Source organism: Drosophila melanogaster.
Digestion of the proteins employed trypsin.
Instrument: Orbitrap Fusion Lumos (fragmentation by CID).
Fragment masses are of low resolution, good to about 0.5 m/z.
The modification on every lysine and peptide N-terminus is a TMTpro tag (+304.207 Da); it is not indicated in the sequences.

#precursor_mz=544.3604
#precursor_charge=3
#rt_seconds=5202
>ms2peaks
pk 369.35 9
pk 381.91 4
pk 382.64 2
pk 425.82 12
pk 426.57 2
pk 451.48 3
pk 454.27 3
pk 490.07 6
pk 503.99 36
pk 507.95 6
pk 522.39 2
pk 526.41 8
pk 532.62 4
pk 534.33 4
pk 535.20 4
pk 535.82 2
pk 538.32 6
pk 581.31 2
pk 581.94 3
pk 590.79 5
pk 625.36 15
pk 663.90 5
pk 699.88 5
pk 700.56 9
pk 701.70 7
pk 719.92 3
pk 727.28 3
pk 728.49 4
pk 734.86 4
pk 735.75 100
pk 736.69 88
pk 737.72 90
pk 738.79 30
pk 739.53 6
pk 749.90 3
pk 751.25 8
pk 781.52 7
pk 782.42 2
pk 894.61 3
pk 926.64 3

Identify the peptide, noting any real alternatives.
{"KIGVSSK": "98%"}

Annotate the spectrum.
m/z 737.72: b1
m/z 503.99: b4²⁺
m/z 738.79: b1 M+1
m/z 625.36: y3
m/z 425.82: b2²⁺
m/z 369.35: b1²⁺
m/z 781.52: y5
m/z 894.61: y6
m/z 782.42: y5 M+1

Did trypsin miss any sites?
1 (after K1).

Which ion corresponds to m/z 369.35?
m/z 369.35 corresponds to b1²⁺, i.e. the first residue (K), charge 2+.

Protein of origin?
Histone H1 (His1, P02255), residues 149 to 155 (not unique: other genes encoding it, 5).

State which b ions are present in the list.
b1, b2 and b4.